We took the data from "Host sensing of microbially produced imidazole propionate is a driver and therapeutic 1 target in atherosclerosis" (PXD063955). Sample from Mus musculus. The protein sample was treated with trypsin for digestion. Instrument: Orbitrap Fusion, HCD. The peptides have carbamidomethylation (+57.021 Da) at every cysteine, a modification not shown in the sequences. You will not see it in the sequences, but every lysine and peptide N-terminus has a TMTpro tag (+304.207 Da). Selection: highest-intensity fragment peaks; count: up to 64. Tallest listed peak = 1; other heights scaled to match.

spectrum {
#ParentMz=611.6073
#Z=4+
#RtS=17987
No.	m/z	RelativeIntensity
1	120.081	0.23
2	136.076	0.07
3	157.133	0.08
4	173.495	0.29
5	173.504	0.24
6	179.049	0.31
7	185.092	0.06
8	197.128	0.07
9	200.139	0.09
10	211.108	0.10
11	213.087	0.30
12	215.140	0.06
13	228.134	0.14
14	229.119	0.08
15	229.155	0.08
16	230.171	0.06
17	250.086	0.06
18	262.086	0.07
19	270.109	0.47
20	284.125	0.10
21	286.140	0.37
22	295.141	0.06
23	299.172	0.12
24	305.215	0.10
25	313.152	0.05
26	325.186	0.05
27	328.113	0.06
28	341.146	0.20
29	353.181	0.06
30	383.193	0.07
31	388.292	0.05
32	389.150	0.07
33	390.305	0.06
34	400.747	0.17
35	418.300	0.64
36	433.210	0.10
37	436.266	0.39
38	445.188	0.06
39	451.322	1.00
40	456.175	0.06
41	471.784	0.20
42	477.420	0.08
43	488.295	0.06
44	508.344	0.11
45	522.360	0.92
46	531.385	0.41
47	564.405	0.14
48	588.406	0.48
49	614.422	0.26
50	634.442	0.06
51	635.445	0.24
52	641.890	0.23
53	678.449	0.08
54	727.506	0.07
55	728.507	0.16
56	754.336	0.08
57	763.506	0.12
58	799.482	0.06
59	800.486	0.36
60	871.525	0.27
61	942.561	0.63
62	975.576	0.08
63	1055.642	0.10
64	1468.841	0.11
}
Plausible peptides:
1) LLGPDAAINLADPDGALAK (confidence 99%)
Formula: C97[13C]14H185N23[15N]4O33 | Error: +0.9 ppm | Share of listed intensity explained: 60% | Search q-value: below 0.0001 | Observed mass: 2442.400 Da
Labelled peaks:
451.32,y1 +K
522.36,y2 +A
635.45,y3 +L
763.51,y5 +GA
975.58,y7 +PD
488.30,y7++
418.30,b1 +L
531.39,b2 +L
588.41,b3 +G
800.49,b5 +PD
871.53,b6 +A
942.56,b7 +A
1055.64,b8 +I
1468.84,b12
390.31,a1
185.09,internal-PD-CO
200.14,internal-IN-CO
213.09,internal-PD
228.13,internal-IN
270.11,internal-GPD
284.13,internal-PDA
299.17,internal-AIN
328.11,internal-DPD
341.15,internal-GPDA
383.19,internal-LGPD
305.22,cleaved tag